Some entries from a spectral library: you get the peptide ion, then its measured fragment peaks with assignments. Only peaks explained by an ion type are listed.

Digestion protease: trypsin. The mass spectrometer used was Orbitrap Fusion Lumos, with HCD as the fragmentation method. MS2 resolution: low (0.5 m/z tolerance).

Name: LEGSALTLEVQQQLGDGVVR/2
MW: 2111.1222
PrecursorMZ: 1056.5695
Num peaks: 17
243.1 27 b2+
413.2 29 y4-NH3+
430.2 57 y4+
602.4 29 y6+
715.2 43 y7+
843.6 27 y8+
971.6 68 y9+
1099.6 45 y10+
1100.6 29 y10+ isotope
1198.7 100 y11+
1199.7 32 y11+ isotope
1327.7 69 y12+
1440.9 23 y13+
1541.8 66 y14+
1542.8 42 y14+ isotope
1655.1 34 y15+
1655.9 30 y15+ isotope
How sure: 0.99

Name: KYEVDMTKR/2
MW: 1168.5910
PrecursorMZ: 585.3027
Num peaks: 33
175.1 13 y1+
274.2 5 b2-H2O+
275.2 6 b2-NH3+
292.3 8 b2+
303.3 2 y2+
403.3 4 b3-H2O+
421.2 6 b3+
422.3 1 b3+ isotope
439.9 3 y7++
492.4 3 a4+
520.4 4 b4+
521.5 18 y8++
535.4 21 y4+
536.3 7 y4+ isotope
576.7 38 parent-H2O++
633.4 2 y5-NH3+
635.4 5 b5+
636.3 2 b5+ isotope
650.4 29 y5+
651.4 9 y5+ isotope
749.5 36 y6+
750.5 14 y6+ isotope
860.5 6 y7-H2O+
867.4 2 b7+
878.5 95 y7+
879.5 39 y7+ isotope
995.6 4 b8+
996.5 2 b8+ isotope
1023.5 3 y8-H2O+
1024.5 4 y8-NH3+
1025.6 2 y8-NH3+ isotope
1041.6 100 y8+
1042.5 57 y8+ isotope
How sure: 0.99

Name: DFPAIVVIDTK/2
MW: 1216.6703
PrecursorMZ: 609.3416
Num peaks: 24
230.2 3 y2-H2O+
235.1 64 a2+
248.1 29 y2+
263.1 10 b2+
288.3 3 y5++
360.2 8 b3+
363.2 12 y3+
413.3 3 b4-H2O+
431.2 10 b4+
476.3 16 y4+
477.3 4 y4+ isotope
478.5 100 y9++
575.4 27 y5+
576.4 5 y5+ isotope
643.4 4 b6+
674.5 58 y6+
675.5 16 y6+ isotope
787.5 54 y7+
788.5 22 y7+ isotope
858.6 44 y8+
859.5 21 y8+ isotope
937.5 3 y9-H2O+
955.6 53 y9+
956.6 28 y9+ isotope
How sure: 0.99